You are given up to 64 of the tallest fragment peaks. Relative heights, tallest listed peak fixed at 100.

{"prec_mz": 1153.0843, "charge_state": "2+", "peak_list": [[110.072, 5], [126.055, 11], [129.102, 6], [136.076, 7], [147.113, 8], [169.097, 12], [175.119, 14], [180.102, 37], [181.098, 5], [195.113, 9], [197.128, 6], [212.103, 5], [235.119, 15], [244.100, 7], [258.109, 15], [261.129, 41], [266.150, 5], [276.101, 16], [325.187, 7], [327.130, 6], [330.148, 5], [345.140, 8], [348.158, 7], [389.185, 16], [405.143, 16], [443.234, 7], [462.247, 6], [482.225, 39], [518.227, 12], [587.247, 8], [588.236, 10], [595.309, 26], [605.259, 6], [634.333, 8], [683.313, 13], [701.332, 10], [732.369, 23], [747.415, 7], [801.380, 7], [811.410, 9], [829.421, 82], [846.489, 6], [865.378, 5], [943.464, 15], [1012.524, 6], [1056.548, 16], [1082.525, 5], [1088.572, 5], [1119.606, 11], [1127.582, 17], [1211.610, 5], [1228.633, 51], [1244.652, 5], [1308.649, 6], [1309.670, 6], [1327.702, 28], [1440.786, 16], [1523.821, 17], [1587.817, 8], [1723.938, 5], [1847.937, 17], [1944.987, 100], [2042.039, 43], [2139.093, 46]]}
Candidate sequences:
1. IM(ox)QESLM(ox)LVTALNPHIGYDK [99%]
Molecular formula: C101H165N25O32S2
Theoretical neutral mass: 2304.1494 Da
Mass error: +2.0 ppm
Intensity explained: 61%
Backbone bonds with an ion: 16 of 19
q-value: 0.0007
Order not shown by the fragments: I1-M2, G17-D19
Matched peaks:
- 110.072: imm(H)
- 129.102: y1-H2O
- 136.076: imm(Y)
- 147.113: y1
- 197.128: b2-CH4SO
- 212.103: internal-NP
- 235.119: internal-PH
- 258.109: internal-QE
- 261.129: b2
- 276.101: internal-M(ox)Q
- 325.187: b3-CH4SO
- 327.130: internal-QES-H2O
- 330.148: internal-SLM(ox)-H2O
- 345.140: internal-QES
- 348.158: internal-SLM(ox)
- 389.185: b3
- 405.143: internal-M(ox)QE
- 462.247: internal-LNPH
- 482.225: y4
- 518.227: b4
- 587.247: b5-H2O
- 588.236: b5-NH3
- 595.309: y5
- 605.259: b5
- 683.313: internal-PHIGYD
- 732.369: y6
- 801.380: b7-CH4SO
- 811.410: y7-H2O
- 829.421: y7
- 865.378: b7
- 943.464: y8
- 1056.548: y9
- 1127.582: y10
- 1211.610: y11-NH3
- 1228.633: y11
- 1327.702: y12
- 1440.786: y13
- 1523.821: y14-CH4SO
- 1587.817: y14
- 1723.938: y16-CH4SO

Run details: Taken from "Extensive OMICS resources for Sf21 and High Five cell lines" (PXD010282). Species in the dataset: Spodoptera frugiperda and Trichoplusia ni. Conditions of this sample: strain: Sf21; material: cells; extract: tryptic peptides, high pH reversed-phase prefractionated; method: MaxQuant Andromeda peak list, HCD FTMS. Protease: trypsin. Multiply charged fragments may be listed at their singly charged m/z, since the data were charge-deconvoluted.